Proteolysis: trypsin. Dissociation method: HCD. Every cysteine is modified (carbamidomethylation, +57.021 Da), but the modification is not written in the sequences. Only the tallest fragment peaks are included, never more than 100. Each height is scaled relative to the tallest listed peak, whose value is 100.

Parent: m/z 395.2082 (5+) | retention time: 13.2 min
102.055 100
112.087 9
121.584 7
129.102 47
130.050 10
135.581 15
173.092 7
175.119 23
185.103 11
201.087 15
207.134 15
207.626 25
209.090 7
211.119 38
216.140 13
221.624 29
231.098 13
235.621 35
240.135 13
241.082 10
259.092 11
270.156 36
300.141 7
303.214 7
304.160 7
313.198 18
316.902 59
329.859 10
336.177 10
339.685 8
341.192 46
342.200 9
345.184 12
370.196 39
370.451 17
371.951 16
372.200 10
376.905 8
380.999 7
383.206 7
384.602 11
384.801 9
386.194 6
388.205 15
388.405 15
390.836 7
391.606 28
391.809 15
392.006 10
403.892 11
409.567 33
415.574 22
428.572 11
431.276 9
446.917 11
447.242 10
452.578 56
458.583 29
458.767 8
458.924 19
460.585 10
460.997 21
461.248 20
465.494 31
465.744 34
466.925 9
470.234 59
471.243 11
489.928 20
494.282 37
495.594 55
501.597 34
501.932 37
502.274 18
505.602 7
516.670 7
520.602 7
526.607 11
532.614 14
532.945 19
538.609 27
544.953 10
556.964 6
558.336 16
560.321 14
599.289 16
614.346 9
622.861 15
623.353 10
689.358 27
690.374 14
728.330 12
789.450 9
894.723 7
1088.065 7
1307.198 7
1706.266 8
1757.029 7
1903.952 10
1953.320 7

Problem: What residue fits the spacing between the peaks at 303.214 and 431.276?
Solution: They sit 128.062 apart, and that matches glutamine (Q) (residue mass 128.059).

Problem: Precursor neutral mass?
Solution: In daltons, 1971.005, from (m/z − 1.00728) × 5.

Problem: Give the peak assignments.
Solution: {"175.119": "y(1) +R", "303.214": "y(2) +K", "431.276": "y(3) +Q", "216.140": "y(3)++", "560.321": "y(4) +E", "689.358": "y(5) +E", "345.184": "y(5)++", "458.767": "y(7)++ +KV", "494.282": "y(8)++ +A", "329.859": "y(8)+++", "558.336": "y(9)++ +K", "622.861": "y(10)++ +E", "415.574": "y(10)+++", "458.583": "y(11)+++ +E", "501.597": "y(12)+++ +E", "270.156": "b(2) +(ac)-AR", "135.581": "b(2)++", "341.192": "b(3) +A", "470.234": "b(4) +E", "235.621": "b(4)++", "599.289": "b(5) +E", "300.141": "b(5)++", "728.330": "b(6) +E", "207.626": "y(3)-NH3++", "336.177": "y(5)-H2O++", "614.346": "y(10)-NH3++", "313.198": "a(3)", "391.606": "precursor-H2O^5", "391.809": "precursor-NH3^5", "102.055": "imm(E)", "112.087": "imm(R-NH3)", "392.006": "precursor-NH3^5 isotope", "501.932": "y(12)+++ isotope"}

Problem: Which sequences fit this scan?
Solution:
#1 (ac)-ARAEEEEKAKVEEQKR [near certain]

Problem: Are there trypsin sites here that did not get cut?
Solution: 4 missed, following R2, K8, K10 and K15.